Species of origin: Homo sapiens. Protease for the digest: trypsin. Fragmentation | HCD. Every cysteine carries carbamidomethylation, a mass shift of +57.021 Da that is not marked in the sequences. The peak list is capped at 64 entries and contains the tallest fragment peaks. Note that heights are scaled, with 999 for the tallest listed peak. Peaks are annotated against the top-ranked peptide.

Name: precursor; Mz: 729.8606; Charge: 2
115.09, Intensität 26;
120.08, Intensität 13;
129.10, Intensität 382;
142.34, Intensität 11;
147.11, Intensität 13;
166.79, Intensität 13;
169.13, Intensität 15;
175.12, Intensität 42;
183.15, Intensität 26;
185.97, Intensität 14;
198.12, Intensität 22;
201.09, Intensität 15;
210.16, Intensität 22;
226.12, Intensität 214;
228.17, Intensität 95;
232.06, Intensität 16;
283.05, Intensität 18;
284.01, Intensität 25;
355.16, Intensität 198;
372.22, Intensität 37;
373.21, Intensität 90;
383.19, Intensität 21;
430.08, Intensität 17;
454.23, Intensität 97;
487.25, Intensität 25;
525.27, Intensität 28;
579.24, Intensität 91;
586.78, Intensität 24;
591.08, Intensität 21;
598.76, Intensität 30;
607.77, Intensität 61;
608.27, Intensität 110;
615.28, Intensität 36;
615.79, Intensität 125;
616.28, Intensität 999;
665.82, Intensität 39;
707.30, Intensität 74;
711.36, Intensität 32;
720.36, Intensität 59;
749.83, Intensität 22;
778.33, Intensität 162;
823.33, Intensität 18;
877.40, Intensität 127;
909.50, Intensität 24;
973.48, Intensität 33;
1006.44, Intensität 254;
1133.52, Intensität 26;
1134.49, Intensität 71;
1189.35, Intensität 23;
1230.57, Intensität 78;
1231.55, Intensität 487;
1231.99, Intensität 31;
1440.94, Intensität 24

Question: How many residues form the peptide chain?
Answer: Residue count: 12.

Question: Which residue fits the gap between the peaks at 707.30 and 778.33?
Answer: The gap is 71.03, which matches alanine (A), residue mass 71.04.

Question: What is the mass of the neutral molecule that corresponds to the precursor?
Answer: By the relation M = (m/z − 1.00728) × 2, M is 1457.707 Da.

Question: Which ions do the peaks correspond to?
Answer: y1 = 175.12; int. PQ-CO = 198.12; int. AQ[Deamidated] = 201.09; b2-H2O = 210.16; int. PQ = 226.12; b2 = 228.17; int. PQE = 355.16; int. VPQE = 454.23; int. PQEVA = 525.27; y10-NH3++ = 607.77; y10++ = 616.28; y11++ = 665.82; y5 = 707.30; y6 = 778.33; y7 = 877.40; y8 = 1006.44; y9 = 1134.49; y10 = 1231.55

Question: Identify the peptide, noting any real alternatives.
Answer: KVPQEVAQ[Deamidated]GWCR 0.99